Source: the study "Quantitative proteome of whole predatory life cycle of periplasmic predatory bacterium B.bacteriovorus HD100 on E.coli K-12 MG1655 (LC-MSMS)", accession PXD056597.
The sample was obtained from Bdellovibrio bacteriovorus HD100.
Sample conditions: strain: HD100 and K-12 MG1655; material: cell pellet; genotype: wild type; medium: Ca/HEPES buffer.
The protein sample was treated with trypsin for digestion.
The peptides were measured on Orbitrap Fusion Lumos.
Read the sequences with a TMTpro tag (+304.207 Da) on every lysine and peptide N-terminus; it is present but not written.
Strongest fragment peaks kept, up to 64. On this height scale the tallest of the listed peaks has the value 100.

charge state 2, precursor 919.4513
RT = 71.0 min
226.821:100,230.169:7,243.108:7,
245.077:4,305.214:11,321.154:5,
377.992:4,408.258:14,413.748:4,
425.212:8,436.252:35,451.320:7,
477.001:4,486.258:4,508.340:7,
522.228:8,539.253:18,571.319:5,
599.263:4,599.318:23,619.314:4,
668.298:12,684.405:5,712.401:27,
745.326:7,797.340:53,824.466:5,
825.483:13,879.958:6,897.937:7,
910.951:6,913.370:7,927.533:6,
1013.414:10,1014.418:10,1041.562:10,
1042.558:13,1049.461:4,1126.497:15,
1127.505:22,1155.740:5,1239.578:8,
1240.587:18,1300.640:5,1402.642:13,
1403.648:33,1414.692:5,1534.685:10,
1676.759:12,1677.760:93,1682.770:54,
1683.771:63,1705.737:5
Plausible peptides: {"MYILTDEENSYR": 0.99}
Mods: only the fixed ones; Elemental formula: C74[13C]7H125N17[15N]2O27S; Monoisotopic mass: 1836.8889 Da; Mass error: -0.4 ppm; Explained intensity: 36%; Protein match: HD-GYP domain-containing protein (Bd1817, Q6MM30); Residues: 55-66; Species: Bdellovibrio bacteriovorus; Order not shown by the fragments: T5-D6, S10-R12
Marked peaks:
226.821:100 (?),230.169:7 (?),243.108:7 (?),
245.077:4 (?),305.214:11 (tag ion),321.154:5 (y(2)-17),
377.992:4 (?),408.258:14 (a(1)),413.748:4 (?),
425.212:8 (y(3)),436.252:35 (b(1)),451.320:7 (?),
477.001:4 (?),486.258:4 (?),508.340:7 (?),
522.228:8 (y(4)-17),539.253:18 (y(4)),571.319:5 (a(2)),
599.263:4 (?),599.318:23 (b(2)),619.314:4 (?),
668.298:12 (y(5)),684.405:5 (a(3)),712.401:27 (b(3)),
745.326:7 (?),797.340:53 (y(6)),824.466:5 (?),
825.483:13 (b(4)),879.958:6 (?),897.937:7 (?),
910.951:6 (?),913.370:7 (?),927.533:6 (?),
1013.414:10 (y(8)),1014.418:10 (y(8) 13C),1041.562:10 (b(6)),
1042.558:13 (?),1049.461:4 (?),1126.497:15 (y(9)),
1127.505:22 (?),1155.740:5 (?),1239.578:8 (y(10)),
1240.587:18 (?),1300.640:5 (?),1402.642:13 (y(11)),
1403.648:33 (?),1414.692:5 (?),1534.685:10 (?),
1676.759:12 (?),1677.760:93 (?),1682.770:54 (?),
1683.771:63 (?),1705.737:5 (?)